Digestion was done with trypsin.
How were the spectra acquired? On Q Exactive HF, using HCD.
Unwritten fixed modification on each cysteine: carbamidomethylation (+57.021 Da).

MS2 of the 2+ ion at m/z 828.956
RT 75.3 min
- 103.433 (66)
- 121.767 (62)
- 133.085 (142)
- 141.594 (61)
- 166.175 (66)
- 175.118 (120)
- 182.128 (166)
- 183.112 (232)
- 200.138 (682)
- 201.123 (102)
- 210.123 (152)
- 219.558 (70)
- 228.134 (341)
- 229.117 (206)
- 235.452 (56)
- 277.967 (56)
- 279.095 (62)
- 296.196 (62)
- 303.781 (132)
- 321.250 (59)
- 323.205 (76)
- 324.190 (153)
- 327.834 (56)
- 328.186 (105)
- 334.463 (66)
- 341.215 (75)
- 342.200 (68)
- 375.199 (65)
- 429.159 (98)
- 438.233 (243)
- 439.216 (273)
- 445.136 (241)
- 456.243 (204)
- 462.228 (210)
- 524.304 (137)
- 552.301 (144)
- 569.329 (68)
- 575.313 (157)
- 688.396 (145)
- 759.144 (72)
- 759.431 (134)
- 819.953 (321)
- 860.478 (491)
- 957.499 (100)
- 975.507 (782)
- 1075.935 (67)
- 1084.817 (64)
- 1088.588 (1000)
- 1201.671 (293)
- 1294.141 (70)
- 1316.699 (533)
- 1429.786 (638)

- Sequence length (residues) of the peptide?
  It has 15 residues.

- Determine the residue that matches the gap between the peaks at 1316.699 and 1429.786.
  It works out to 113.087, which fits leucine or isoleucine (L/I) (residue mass 113.084).

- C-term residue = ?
  R, that is, arginine.

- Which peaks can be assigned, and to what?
  y1 +R	175.118
y3 +AE	375.199
y4 +S	462.228
y5 +L	575.313
y6 +L	688.396
y7 +A	759.431
y8 +T	860.478
y9 +D	975.507
y10 +L	1088.588
y11 +I	1201.671
y12 +D	1316.699
y13 +L	1429.786
b2 +QV	228.134
b3 +L	341.215
b4 +D	456.243
b5 +I	569.329
y9-H2O	957.499
b2-H2O	210.123
b3-H2O	323.205
b3-NH3	324.190
b4-H2O	438.233
b4-NH3	439.216
b5-NH3	552.301
a2	200.138
p-H2O²⁺	819.953
int LS-H2O	183.112
int LS	201.123
int LD	229.117
int VLD	328.186
int LDI	342.200

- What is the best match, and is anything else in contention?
  QVLDILDTALLSAER
Assignment confidence: 0.99

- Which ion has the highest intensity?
  The ion at m/z 1088.588 is y10, corresponding to the last 10 residues (LDTALLSAER), charge 1+.